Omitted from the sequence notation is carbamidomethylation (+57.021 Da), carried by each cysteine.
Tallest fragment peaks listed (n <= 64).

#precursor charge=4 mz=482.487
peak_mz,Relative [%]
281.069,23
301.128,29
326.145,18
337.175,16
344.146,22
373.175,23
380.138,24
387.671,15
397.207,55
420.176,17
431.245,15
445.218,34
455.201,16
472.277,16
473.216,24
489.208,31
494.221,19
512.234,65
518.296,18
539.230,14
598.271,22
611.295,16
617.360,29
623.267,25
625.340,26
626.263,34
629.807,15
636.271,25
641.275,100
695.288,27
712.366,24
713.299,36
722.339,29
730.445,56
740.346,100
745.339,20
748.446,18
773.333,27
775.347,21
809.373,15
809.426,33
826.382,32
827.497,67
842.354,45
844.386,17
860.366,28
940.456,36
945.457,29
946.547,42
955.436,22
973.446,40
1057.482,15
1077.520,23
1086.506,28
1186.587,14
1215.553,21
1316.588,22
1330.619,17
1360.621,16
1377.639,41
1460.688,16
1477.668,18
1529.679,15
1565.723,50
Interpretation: TLFSTHYHSLVEDYSK
Certainty: 0.99
Could also be: none
Intensity explained: 36% | Cleavages seen: 8 of 15
Assigned peaks:
326.145 → internal STH
344.146 → internal VED
397.207 → y3
473.216 → internal FSTH
489.208 → internal STHY
494.221 → y4-18
512.234 → y4
623.267 → y5-18
641.275 → y5
722.339 → y6-18
740.346 → y6
940.456 → y8
1077.520 → y9
1360.621 → y11-17
1377.639 → y11
1460.688 → y12-18
1565.723 → y13

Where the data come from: Derived from Mus musculus. Protease used: trypsin. What were the spectra measured on? timsTOF Pro. Fragments with a clear isotope pattern were recalculated as singly charged ions.